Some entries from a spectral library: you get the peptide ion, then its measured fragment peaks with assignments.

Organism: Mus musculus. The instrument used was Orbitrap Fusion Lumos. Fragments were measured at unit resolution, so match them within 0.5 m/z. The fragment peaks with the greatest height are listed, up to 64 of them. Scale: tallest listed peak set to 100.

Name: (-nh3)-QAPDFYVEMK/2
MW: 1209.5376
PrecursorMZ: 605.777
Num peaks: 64
120.23 18 immonium F
129.12 50 y1-H2O
130.07 41
136.12 43 immonium Y
147.12 55 y1
159.10 23
169.19 21
173.08 21
175.12 64
183.11 25 b2
185.17 35
187.13 17
197.14 31
199.08 25
201.12 15
213.14 100
227.10 33
228.20 20
229.15 29
235.19 20
249.16 18
260.18 20 y2-H2O
261.16 18
263.15 30 b3-NH3
268.15 28
278.17 53 y2
311.21 16
332.31 26
356.18 25
357.14 28
358.18 18
360.18 30
361.20 15
372.43 16
373.26 18
376.15 17
389.22 40 y3-H2O
392.16 25
395.19 24 b4
407.27 22 y3
415.36 17
416.21 17
426.11 20
456.14 15
459.24 27
472.17 19
477.26 28
478.29 16
489.96 18
495.20 15
506.22 29 y4
508.20 20
514.35 24
523.23 23
532.36 24
556.53 19
587.31 20
588.27 31
619.30 18
669.30 26 y5
816.48 26 y6
817.36 15 y6 13C
931.41 25 y7
932.39 16 y7 13C
Confidence in the match: very strong

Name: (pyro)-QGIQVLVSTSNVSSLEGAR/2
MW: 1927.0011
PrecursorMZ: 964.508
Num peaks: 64
129.15 3
136.15 3
158.11 4 y1-NH3
175.17 14 y1
183.19 4
185.16 5
200.24 4
201.09 3
213.18 3
228.15 4 y2-H2O
229.15 3
242.20 11
243.22 3
254.15 24 a3
255.17 3
282.13 25 b3
283.20 4
286.22 4 y3-NH3
299.24 25
300.22 5
303.17 23 y3
341.26 3
382.21 10 a4
383.29 3
409.64 4
410.26 100 b4
411.30 12 b4 13C
415.23 3 y4-NH3
432.25 6 y4
464.19 6
481.28 22 a5
482.27 4
489.23 3
491.24 3 b5-H2O
492.26 4 b5-NH3
509.28 66 b5
510.26 14
545.32 4 y5
622.35 12 b6
623.35 4 b6 13C
632.35 6 y6
633.34 3 y6 13C
719.34 14 y7
720.36 4 y7 13C
721.41 3 b7
818.46 5 y8
932.45 9 y9
1019.51 14 y10
1020.49 5 y10 13C
1120.59 13 y11
1121.53 5 y11 13C
1171.60 3
1172.57 3
1189.59 5 y12-H2O
1190.55 4
1207.56 59 y12
1208.57 26 y12 13C
1209.58 3
1288.61 3 y13-H2O
1289.63 3 y13-NH3
1306.63 30 y13
1307.67 17 y13 13C
1419.80 17 y14
1420.71 10 y14 13C
Confidence in the match: very strong

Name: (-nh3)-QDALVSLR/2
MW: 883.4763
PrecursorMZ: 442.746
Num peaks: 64
129.08 17
130.07 9
136.07 5
147.08 4
155.10 4
156.04 5
157.06 14 y1-H2O
158.07 14 y1-NH3
159.04 5
169.16 3
173.13 24
175.15 59 y1
176.12 5
181.03 5
183.13 8
184.15 4
185.16 18
186.09 3
187.11 7
199.15 7 a2
201.11 16
211.18 8
212.13 7
213.10 5
217.14 4
227.06 9 b2
228.20 5
229.15 4
230.23 5
239.10 3
240.12 3
252.10 8
253.13 4
268.16 5
270.10 6
271.14 13 y2-NH3
272.10 4
282.27 4
288.22 13 y2
295.11 3
298.20 12 b3
310.18 6
311.11 4
313.13 4
328.18 4
329.18 5
340.20 6
355.18 4
357.17 3
358.19 12 y3-NH3
365.16 6
375.20 100 y3
376.23 17 y3 13C
383.17 9 a4
384.12 4
411.12 4 b4
425.20 4
456.20 7
457.18 7
474.26 96 y4
475.28 27 y4 13C
587.33 15 y5
588.29 4 y5 13C
658.38 4 y6
Confidence in the match: very strong